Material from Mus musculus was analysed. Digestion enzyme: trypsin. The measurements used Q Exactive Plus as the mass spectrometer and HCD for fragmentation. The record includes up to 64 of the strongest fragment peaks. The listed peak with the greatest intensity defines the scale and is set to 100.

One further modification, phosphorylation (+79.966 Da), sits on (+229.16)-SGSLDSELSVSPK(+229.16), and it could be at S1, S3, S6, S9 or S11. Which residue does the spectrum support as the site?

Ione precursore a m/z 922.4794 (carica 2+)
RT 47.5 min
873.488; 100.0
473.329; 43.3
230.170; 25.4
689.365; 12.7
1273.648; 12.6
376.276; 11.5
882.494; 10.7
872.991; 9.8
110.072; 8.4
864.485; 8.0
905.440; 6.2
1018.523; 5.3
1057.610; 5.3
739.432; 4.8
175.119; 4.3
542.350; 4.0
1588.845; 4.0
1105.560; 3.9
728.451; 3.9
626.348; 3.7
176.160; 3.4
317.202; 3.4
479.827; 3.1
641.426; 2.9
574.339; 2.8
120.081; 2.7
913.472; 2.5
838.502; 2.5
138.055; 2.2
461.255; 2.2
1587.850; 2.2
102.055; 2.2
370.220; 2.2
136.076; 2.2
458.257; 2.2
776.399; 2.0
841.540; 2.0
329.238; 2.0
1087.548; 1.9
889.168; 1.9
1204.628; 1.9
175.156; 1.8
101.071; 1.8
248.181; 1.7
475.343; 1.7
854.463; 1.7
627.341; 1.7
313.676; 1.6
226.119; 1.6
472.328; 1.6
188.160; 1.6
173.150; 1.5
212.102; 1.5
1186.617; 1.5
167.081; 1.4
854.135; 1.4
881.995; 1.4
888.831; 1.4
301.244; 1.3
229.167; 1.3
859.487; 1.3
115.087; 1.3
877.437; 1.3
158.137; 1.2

It is on S11, making the peptide (+229.16)-SGSLDSELSVS(+79.97)PK(+229.16). Checked against b(9) at 1105.560 and b(10) at 1204.628: S11 fits, no fit for S9. The observation of b(7) at 905.440, b(8) at 1018.523 and b(9) at 1105.560 is consistent with S11 and inconsistent with S6. The modification must be on S11, not on S3, to fit b(5) at 689.365, b(7) at 905.440 and b(8) at 1018.523.

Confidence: confident, 99%
Ion assignments: 102.055 [imm. E], 230.170 [intact tag], 317.202 [b(1)], 376.276 [y(1)], 461.255 [b(3)], 473.329 [y(2)], 542.350 [y(3)-H3PO4], 574.339 [b(4)], 689.365 [b(5)], 728.451 [y(5)-H3PO4], 776.399 [b(6)], 841.540 [y(6)-H3PO4], 873.488 [precursor-H3PO4++], 905.440 [b(7)], 913.472 [precursor-H2O++], 1018.523 [b(8)], 1057.610 [y(8)-H3PO4], 1087.548 [b(9)-H2O], 1105.560 [b(9)], 1186.617 [b(10)-H2O], 1204.628 [b(10)], 1273.648 [b(11)-H3PO4]